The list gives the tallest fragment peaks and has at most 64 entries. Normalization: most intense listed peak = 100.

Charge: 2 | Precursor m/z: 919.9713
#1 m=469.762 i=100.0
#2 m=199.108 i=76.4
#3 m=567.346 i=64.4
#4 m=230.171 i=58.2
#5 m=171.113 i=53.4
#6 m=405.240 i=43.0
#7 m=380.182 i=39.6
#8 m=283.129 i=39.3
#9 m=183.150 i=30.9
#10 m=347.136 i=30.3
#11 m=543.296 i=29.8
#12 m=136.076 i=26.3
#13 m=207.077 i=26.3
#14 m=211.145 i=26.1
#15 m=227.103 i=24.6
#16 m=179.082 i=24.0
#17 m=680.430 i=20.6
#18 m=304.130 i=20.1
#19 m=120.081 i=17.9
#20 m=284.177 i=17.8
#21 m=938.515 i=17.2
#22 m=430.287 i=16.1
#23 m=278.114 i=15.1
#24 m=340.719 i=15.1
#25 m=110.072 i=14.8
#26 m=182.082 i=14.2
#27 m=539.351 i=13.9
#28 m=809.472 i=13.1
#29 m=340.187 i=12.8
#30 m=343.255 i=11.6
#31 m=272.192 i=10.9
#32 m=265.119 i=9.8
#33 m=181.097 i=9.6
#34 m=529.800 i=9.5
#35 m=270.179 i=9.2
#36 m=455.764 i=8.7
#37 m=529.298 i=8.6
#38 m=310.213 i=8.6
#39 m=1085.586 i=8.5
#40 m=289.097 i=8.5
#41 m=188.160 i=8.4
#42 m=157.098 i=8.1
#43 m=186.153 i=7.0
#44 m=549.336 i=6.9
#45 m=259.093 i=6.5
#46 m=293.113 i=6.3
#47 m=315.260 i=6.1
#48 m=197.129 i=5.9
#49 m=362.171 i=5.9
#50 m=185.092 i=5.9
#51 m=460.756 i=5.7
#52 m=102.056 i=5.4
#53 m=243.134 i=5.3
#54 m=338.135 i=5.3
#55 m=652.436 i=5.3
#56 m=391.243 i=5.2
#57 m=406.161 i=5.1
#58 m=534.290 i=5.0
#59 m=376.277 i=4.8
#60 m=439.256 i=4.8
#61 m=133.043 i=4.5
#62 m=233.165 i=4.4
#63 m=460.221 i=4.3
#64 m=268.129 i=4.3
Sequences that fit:
#1 [+229.1629]-LSHIEEFISSSPTY - 99%
Molecular formula: C81[13C]4H128N17[15N]O27; Calculated mass: 1837.9301 Da; Matched intensity: 40%; Backbone bonds with an ion: 10 of 13; Source protein: AMP deaminase 1 (Ampd1, Q3V1D3); Protein's organism: Mus musculus; Residues whose order the peaks leave open: I8-S11
Peak labels:
#1 m=469.762 i=100.0 = unassigned
#2 m=199.108 i=76.4 = unassigned
#3 m=567.346 i=64.4 = b(3)
#4 m=230.171 i=58.2 = cleaved tag
#5 m=171.113 i=53.4 = unassigned
#6 m=405.240 i=43.0 = unassigned
#7 m=380.182 i=39.6 = y(3)
#8 m=283.129 i=39.3 = y(2)
#9 m=183.150 i=30.9 = unassigned
#10 m=347.136 i=30.3 = unassigned
#11 m=543.296 i=29.8 = b(7)²⁺
#12 m=136.076 i=26.3 = imm. Y
#13 m=207.077 i=26.3 = unassigned
#14 m=211.145 i=26.1 = unassigned
#15 m=227.103 i=24.6 = unassigned
#16 m=179.082 i=24.0 = unassigned
#17 m=680.430 i=20.6 = b(4)
#18 m=304.130 i=20.1 = unassigned
#19 m=120.081 i=17.9 = imm. F
#20 m=284.177 i=17.8 = unassigned
#21 m=938.515 i=17.2 = b(6)
#22 m=430.287 i=16.1 = b(2)
#23 m=278.114 i=15.1 = unassigned
#24 m=340.719 i=15.1 = unassigned
#25 m=110.072 i=14.8 = imm. H
#26 m=182.082 i=14.2 = y(1)
#27 m=539.351 i=13.9 = a(3)
#28 m=809.472 i=13.1 = b(5)
#29 m=340.187 i=12.8 = unassigned
#30 m=343.255 i=11.6 = b(1)
#31 m=272.192 i=10.9 = unassigned
#32 m=265.119 i=9.8 = y(2)-H2O
#33 m=181.097 i=9.6 = unassigned
#34 m=529.800 i=9.5 = unassigned
#35 m=270.179 i=9.2 = unassigned
#36 m=455.764 i=8.7 = unassigned
#37 m=529.298 i=8.6 = unassigned
#38 m=310.213 i=8.6 = unassigned
#39 m=1085.586 i=8.5 = b(7)
#40 m=289.097 i=8.5 = unassigned
#41 m=188.160 i=8.4 = unassigned
#42 m=157.098 i=8.1 = unassigned
#43 m=186.153 i=7.0 = unassigned
#44 m=549.336 i=6.9 = b(3)-H2O
#45 m=259.093 i=6.5 = unassigned
#46 m=293.113 i=6.3 = unassigned
#47 m=315.260 i=6.1 = a(1)
#48 m=197.129 i=5.9 = unassigned
#49 m=362.171 i=5.9 = y(3)-H2O
#50 m=185.092 i=5.9 = unassigned
#51 m=460.756 i=5.7 = unassigned
#52 m=102.056 i=5.4 = imm. E
#53 m=243.134 i=5.3 = unassigned
#54 m=338.135 i=5.3 = unassigned
#55 m=652.436 i=5.3 = a(4)
#56 m=391.243 i=5.2 = unassigned
#57 m=406.161 i=5.1 = internal EEF
#58 m=534.290 i=5.0 = b(7)-H2O²⁺
#59 m=376.277 i=4.8 = unassigned
#60 m=439.256 i=4.8 = unassigned
#61 m=133.043 i=4.5 = unassigned
#62 m=233.165 i=4.4 = unassigned
#63 m=460.221 i=4.3 = unassigned
#64 m=268.129 i=4.3 = unassigned

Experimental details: Taxon: Mus musculus. The sample: strain: C57BL/6 background; material: tibialis anterior muscle; health: mixed: healthy and Duchenne muscular dystrophy models; multiplexed genotypes: wild type, mdx, mdx52 (3 mice each); fraction: IEF fraction 43. Cleavage enzyme: trypsin. The instrument was Q Exactive, and the fragmentation method was HCD.